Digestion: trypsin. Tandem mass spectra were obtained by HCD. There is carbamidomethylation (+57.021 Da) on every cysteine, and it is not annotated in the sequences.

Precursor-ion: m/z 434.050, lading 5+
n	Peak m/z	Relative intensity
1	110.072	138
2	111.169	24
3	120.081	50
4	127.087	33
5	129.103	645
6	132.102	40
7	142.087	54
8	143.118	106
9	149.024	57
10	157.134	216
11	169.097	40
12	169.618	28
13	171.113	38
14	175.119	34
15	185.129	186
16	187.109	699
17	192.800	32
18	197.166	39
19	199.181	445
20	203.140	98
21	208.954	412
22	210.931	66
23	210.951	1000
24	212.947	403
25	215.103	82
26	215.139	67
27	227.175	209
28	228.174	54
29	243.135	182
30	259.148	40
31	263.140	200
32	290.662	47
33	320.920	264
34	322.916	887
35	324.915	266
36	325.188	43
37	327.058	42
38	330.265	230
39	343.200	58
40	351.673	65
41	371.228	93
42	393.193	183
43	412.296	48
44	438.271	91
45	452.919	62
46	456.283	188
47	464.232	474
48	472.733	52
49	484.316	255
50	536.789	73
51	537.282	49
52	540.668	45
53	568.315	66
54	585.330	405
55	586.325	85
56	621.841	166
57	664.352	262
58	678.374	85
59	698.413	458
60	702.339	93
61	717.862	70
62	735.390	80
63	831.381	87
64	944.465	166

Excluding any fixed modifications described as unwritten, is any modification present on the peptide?
None.

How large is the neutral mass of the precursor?
It comes to 2165.214 Da, via (m/z − 1.00728) × 5.

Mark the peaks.
Imm-H at 110.072, y1+ at 175.119, a2+ at 187.109, b2+ at 215.103, b3-H2O+ at 325.188, b3+ at 343.200, y6++ at 351.673, int KIE at 371.228, y3+ at 393.193, int LAVK at 412.296, b4-H2O+ at 438.271, b4+ at 456.283, y4+ at 464.232, y8++ at 472.733, int KIEL at 484.316, y9++ at 536.789, b5+ at 585.330, y10++ at 586.325, y11++ at 621.841, y12++ at 678.374, b6+ at 698.413, y6+ at 702.339, y7+ at 831.381, y8+ at 944.465

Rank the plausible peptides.
- DVKIELILAVKLETHASMR (strong, 90%)

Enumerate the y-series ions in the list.
y1, y3, y4, y6, y7, y8, y9, y10, y11 and y12.

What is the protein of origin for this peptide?
Ran-binding protein 6 (RANBP6, O60518), residues 96 to 114.

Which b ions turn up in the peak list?
b2, b3, b4, b5 and b6.

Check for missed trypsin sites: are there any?
2, C-terminal to K3 and K11.